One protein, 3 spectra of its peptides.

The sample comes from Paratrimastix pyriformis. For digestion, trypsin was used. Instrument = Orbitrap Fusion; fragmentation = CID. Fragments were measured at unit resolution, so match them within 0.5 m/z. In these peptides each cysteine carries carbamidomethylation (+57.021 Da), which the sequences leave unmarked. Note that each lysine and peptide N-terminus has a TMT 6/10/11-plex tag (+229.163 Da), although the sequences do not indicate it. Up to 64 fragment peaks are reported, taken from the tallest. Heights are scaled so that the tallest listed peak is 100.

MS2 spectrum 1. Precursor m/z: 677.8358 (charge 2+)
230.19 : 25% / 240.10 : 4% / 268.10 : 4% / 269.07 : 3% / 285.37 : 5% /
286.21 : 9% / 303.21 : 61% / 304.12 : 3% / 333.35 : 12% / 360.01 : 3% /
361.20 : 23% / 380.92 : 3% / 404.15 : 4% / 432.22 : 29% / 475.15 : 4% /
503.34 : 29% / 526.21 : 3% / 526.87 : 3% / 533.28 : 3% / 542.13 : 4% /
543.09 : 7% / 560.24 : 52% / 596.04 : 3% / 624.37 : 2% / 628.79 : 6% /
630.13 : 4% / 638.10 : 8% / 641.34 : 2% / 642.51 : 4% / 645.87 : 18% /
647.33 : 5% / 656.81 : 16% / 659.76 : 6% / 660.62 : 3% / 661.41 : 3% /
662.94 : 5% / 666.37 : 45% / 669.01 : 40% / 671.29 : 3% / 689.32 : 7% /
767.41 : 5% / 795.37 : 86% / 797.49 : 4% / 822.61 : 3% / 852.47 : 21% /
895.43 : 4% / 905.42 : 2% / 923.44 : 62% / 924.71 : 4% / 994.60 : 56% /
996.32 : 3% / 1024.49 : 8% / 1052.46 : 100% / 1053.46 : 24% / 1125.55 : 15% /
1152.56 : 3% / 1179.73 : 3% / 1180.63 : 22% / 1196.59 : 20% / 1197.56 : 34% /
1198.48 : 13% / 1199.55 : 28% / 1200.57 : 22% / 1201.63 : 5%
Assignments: 303.21 -> y2 +QR, 560.24 -> y4 +QE, 689.32 -> y5 +E, 852.47 -> y6 +Y, 923.44 -> y7 +A, 994.60 -> y8 +A, 361.20 -> b1 +M, 503.34 -> b3 +AA, 666.37 -> b4 +Y, 795.37 -> b5 +E, 1052.46 -> b7 +QE, 1180.63 -> b8 +Q, 286.21 -> y2-NH3, 671.29 -> y5-H2O, 333.35 -> a1, 767.41 -> a5, 895.43 -> a6, 1024.49 -> a7, 1152.56 -> a8, 432.22 -> y3 or b2, 669.01 -> precursor-H2O++, 1053.46 -> b7 M+1
Top candidate: MAAYEQEQR
Match probability: 99%

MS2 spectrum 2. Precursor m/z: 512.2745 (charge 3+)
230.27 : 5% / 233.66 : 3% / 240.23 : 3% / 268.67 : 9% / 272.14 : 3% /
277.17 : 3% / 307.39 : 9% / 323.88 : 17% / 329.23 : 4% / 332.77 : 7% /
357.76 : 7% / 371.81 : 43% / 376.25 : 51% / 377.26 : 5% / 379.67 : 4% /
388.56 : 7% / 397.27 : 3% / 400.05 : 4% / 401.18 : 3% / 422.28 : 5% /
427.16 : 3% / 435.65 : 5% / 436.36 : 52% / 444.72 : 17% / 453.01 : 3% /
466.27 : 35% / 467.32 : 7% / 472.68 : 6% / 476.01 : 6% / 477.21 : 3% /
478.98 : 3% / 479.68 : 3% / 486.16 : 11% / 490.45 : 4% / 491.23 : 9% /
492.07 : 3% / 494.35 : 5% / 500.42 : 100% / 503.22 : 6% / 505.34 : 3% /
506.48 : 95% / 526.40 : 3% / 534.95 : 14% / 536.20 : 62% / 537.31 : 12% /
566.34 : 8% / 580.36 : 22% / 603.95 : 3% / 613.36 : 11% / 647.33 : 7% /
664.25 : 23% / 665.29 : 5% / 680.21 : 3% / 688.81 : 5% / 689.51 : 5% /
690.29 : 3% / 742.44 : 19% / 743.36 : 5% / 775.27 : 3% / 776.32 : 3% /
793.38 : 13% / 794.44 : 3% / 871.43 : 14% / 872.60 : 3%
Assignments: 376.25 -> y1 +K, 536.20 -> y2 +C, 268.67 -> y2++, 664.25 -> y3 +Q, 793.38 -> y4 +E, 603.95 -> y7++ +HFE, 329.23 -> b1 +V, 466.27 -> b2 +H, 613.36 -> b3 +F, 307.39 -> b3++, 742.44 -> b4 +E, 371.81 -> b4++, 871.43 -> b5 +E, 436.36 -> b5++, 500.42 -> b6++ +Q, 580.36 -> b7++ +C, 647.33 -> y3-NH3, 491.23 -> b6-H2O++, 506.48 -> precursor-H2O+++, 377.26 -> y1 M+1, 467.32 -> b2 M+1, 537.31 -> y2 M+1, 665.29 -> y3 M+1, 743.36 -> b4 M+1, 794.44 -> y4 M+1, 872.60 -> b5 M+1
Top candidate: VHFEEQCK
Match probability: 99%

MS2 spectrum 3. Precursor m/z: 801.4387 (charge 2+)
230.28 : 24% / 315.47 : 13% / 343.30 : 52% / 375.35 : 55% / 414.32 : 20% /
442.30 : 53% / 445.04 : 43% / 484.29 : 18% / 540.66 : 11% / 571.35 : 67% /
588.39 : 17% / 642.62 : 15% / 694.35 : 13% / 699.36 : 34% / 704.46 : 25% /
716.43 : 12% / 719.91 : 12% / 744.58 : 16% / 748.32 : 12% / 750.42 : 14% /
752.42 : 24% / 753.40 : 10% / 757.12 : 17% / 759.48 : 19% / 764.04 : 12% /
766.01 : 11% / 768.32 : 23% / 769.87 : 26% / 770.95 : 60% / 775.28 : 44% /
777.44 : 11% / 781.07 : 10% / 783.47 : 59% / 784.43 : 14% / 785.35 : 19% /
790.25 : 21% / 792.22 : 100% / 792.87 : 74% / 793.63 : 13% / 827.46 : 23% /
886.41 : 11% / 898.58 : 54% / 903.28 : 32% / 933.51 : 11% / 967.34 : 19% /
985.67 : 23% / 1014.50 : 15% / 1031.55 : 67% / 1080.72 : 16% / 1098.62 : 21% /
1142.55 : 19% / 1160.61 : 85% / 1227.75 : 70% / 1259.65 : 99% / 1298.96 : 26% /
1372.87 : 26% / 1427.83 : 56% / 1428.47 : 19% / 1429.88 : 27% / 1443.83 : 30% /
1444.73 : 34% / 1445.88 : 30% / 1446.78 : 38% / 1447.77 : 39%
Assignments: 375.35 -> y3 +AER, 704.46 -> y6 +SLE, 775.28 -> y7 +A, 1031.55 -> y9 +QQ, 1160.61 -> y10 +E, 1259.65 -> y11 +V, 343.30 -> b1 +L, 442.30 -> b2 +V, 571.35 -> b3 +E, 699.36 -> b4 +Q, 827.46 -> b5 +Q, 898.58 -> b6 +A, 985.67 -> b7 +S, 1098.62 -> b8 +L, 1227.75 -> b9 +E, 1427.83 -> b11 +AE, 1014.50 -> y9-NH3, 1142.55 -> y10-H2O, 1080.72 -> b8-H2O, 414.32 -> a2, 792.22 -> precursor-H2O++
Top candidate: LVEQQASLEAER
Match probability: 99%

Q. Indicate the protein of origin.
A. Uncharacterized protein (PAPYR_629, A0ABQ8UZ27).